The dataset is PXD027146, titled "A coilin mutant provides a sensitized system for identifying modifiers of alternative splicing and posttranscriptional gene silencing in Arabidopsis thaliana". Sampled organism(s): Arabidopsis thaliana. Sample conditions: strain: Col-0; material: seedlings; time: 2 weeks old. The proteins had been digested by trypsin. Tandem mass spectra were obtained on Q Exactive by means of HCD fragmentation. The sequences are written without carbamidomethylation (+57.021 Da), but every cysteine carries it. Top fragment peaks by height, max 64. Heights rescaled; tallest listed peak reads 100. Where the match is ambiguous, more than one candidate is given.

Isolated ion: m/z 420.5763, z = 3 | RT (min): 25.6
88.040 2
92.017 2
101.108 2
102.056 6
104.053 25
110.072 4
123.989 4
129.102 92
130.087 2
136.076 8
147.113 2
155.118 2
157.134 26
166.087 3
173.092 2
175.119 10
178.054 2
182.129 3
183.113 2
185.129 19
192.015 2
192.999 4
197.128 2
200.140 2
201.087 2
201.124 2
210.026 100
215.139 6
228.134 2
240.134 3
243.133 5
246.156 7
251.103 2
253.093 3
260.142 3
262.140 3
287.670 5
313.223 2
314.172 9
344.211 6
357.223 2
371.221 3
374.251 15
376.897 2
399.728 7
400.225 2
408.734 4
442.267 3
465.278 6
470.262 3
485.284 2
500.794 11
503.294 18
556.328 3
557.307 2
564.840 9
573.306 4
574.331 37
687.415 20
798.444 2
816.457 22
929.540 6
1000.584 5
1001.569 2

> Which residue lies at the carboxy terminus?
Arginine, written R.

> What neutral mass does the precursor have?
Subtract 1.00728 from the m/z and multiply the result by 3: 1258.707 Da.

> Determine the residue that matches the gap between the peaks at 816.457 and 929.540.
Subtraction gives 113.083, which matches the residue mass of leucine or isoleucine (L/I) (113.084).

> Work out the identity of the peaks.
| m/z | ion |
|---|---|
| 175.119 | y_1 |
| 246.156 | y_2 |
| 374.251 | y_3 |
| 503.294 | y_4 |
| 574.331 | y_5 |
| 287.670 | y_5 2+ |
| 687.415 | y_6 |
| 344.211 | y_6 2+ |
| 816.457 | y_7 |
| 408.734 | y_7 2+ |
| 929.540 | y_8 |
| 465.278 | y_8 2+ |
| 1000.584 | y_9 |
| 500.794 | y_9 2+ |
| 564.840 | y_10 2+ |
| 376.897 | y_10 3+ |
| 260.142 | b_2 |
| 573.306 | b_5 |
| 357.223 | y_3-NH3 |
| 485.284 | y_4-H2O |
| 557.307 | y_5-NH3 |
| 798.444 | y_7-H2O |
| 399.728 | y_7-H2O 2+ |
| 157.134 | internal-AL-CO |
| 173.092 | internal-AE-CO |
| 185.129 | internal-AL |
| 200.140 | internal-KA |
| 201.087 | internal-AE |
| 215.139 | internal-LE-CO |
| 243.133 | internal-LE |
| 313.223 | internal-KAL |
| 314.172 | internal-ALE |
| 442.267 | internal-KALE |
| 101.108 | Imm-K |
| 102.056 | Imm-E |
| 104.053 | Imm-M |

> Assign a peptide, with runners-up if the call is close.
MKALEIAEKAR (99%)